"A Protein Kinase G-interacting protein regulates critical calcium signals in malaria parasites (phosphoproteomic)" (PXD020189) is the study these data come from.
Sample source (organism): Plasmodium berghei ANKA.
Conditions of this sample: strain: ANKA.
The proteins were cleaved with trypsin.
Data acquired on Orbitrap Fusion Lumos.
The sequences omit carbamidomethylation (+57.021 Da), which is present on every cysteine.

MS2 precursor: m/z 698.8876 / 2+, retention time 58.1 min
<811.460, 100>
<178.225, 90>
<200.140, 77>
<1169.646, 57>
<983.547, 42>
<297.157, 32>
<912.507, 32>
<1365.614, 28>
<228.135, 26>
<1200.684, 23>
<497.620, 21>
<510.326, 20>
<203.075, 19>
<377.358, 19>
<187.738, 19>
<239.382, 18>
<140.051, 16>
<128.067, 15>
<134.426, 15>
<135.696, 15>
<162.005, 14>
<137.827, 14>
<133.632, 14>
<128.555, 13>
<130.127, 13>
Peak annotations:
| m/z | ion |
|---|---|
| 811.460 | y7 |
| 912.507 | y8 |
| 983.547 | y9 |
| 1169.646 | y11 |
| 228.135 | b2 |
| 297.157 | b3-18 |
| 200.140 | a2 |
Best hit: NISVATPPIDEIK (prob. 0.90)
PTMs: none; Elemental formula: C62H105N15O21; Monoisotopic mass: 1395.7609 Da; Error: -0.2 ppm; Bonds covered: 4 of 12; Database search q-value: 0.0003; Protein match: phosphatidylinositol 3-kinase (PBANKA_1114900, A0A509AM04); Location: 801-813; Protein's organism: Plasmodium berghei; Precursor neutral mass: 1395.761 Da; Order not shown by the fragments: N1-I2, S3-V4, P7-K13